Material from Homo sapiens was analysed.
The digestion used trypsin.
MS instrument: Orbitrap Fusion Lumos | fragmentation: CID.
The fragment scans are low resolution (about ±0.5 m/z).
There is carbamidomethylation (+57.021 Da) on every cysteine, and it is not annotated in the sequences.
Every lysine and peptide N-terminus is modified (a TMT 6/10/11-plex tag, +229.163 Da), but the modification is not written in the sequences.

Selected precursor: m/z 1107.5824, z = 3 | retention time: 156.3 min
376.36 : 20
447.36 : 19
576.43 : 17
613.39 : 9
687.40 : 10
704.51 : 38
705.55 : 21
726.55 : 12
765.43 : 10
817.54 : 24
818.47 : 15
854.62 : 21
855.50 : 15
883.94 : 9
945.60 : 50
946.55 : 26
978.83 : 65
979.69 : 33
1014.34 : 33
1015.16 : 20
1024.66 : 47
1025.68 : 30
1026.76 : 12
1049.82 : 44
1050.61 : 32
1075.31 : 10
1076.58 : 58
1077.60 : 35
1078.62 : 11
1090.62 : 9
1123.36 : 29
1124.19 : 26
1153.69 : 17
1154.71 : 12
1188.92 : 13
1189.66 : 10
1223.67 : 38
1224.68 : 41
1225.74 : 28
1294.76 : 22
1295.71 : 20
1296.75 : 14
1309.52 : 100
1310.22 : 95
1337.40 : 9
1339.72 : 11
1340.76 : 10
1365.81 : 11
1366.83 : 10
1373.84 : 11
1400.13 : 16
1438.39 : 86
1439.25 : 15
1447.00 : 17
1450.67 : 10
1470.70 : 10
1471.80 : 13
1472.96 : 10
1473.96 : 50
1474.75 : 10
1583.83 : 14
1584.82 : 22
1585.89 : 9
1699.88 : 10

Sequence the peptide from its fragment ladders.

Precursor m/z 1107.5824, charge 3+, neutral mass 3319.725 Da.

From the C-terminus, the y series, with water plus one proton (19.018) as its origin:
y1 376.36: +357.34 = K(+229.16)
y2 447.36: +71.00 = A
y3 576.43: +129.07 = E
y4 704.51: +128.08 = Q
y5 817.54: +113.03 = L/I
y6 945.60: +128.06 = Q
y7 1076.58: +130.98 = M
y8 1223.67: +147.09 = F
y9 1294.76: +71.09 = A
y10 1365.81: +71.05 = A
How far from the last y ion to MH+? 1954.92 = a gap, left open

b series, N-terminal end first, starting from the mass of a proton (1.007):
b? 613.39: +612.38 = a gap, left open
b? 726.55: +113.16 = L/I
b? 854.62: +128.07 = Q
b? 1024.66: +170.04 = possibly A + V, or G + L/I (order not shown)
b? 1153.69: +129.03 = E
b? 1224.68: +70.99 = A
b? 1339.72: +115.04 = D
b? 1470.70: +130.98 = M
b? 1583.83: +113.13 = L/I

b 1583.83 plus y 1365.81 differs from the neutral mass plus two protons by 372.10 = tentatively W + W

Together the steps give <gap 612.38>LQ<gap 170.04>EADML<gap 372.10>AAFMQLQEAK, with each open stretch written as its mass. Any L could be I.

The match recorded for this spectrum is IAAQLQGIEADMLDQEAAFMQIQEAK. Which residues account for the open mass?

612.38: (+229.16)-IAAQ, 612.380 by calculation
170.04: GI, 170.106 by calculation
372.10: DQE, 372.128 by calculation
Peptide mass: 3319.720 Da (calculated).

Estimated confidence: 0.99
What each peak is: 376.36: y1; 447.36: y2; 576.43: y3; 613.39: b4; 687.40: y4-NH3; 704.51: y4; 705.55: y4 iso1; 726.55: b5; 817.54: y5; 818.47: y5 iso1; 854.62: b6; 855.50: b6 iso1; 945.60: y6; 946.55: y6 iso1; 978.83: b16(2+); 1014.34: b17(2+); 1024.66: b8; 1025.68: b8 iso1; 1049.82: b18(2+); 1076.58: y7; 1077.60: y7 iso1; 1123.36: b19(2+); 1153.69: b9; 1154.71: b9 iso1; 1188.92: b20(2+); 1223.67: y8; 1224.68: b10; 1225.74: b10 iso1; 1294.76: y9; 1295.71: y9 iso1; 1309.52: b22(2+); 1339.72: b11; 1340.76: b11 iso1; 1365.81: y10; 1366.83: y10 iso1; 1470.70: b12; 1583.83: b13